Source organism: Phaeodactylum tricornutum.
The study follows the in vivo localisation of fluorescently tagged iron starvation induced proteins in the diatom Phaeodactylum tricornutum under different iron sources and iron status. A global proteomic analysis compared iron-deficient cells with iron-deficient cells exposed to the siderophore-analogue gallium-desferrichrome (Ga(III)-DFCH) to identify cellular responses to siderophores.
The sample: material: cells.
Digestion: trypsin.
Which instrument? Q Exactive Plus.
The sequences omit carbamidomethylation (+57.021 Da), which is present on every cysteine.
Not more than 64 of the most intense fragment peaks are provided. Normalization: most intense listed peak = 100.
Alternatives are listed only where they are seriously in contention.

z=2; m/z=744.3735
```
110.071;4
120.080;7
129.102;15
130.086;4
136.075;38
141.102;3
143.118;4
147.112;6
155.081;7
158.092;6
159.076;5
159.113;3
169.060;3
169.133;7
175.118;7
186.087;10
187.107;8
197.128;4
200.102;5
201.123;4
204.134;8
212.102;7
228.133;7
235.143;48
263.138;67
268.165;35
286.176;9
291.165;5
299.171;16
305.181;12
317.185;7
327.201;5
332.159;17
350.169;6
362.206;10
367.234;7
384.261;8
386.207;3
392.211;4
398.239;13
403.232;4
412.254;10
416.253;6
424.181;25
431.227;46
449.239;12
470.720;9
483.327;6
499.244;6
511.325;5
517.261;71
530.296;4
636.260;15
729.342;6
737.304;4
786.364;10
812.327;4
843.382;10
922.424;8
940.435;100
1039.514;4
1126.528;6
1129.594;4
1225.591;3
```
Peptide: VYVSVPGGPDPDTGK (very high)
PTMs: none
Theoretical neutral mass: 1486.7304 Da
Precursor mass error: +1.4 ppm
Share of listed intensity explained: 75%
Protein: Cell surface protein (PTTT1_LOCUS20250, A0A8J9T4P2)
Protein positions: 57-71
Protein's organism: Phaeodactylum tricornutum
Order taken from the database: V1-Y2, P9-D10, P11-D12
Peaks accounted for: 940.435 y10, 517.261 y5, 263.138 b2, 235.143 a2, 431.227 b4-18, 136.075 immonium Y, 268.165 internal VSV-18, 424.181 internal PGGPD, 332.159 internal YVS-18, 129.102 y1-18, 449.239 b4, 305.181 y3, 786.364 y8, 843.382 y9, 362.206 b3, 286.176 internal VSV, 470.720 y10^2+, 187.107 y2-17, 922.424 y10-18, 204.134 y2, 155.081 internal PG, 169.133 internal VP-28, 212.102 internal PGG, 1126.528 y12, 147.112 y1, 729.342 y7, 350.169 internal YVS, 159.076 internal TG, 130.086 y1-17, 197.128 internal VP, 530.296 b5-18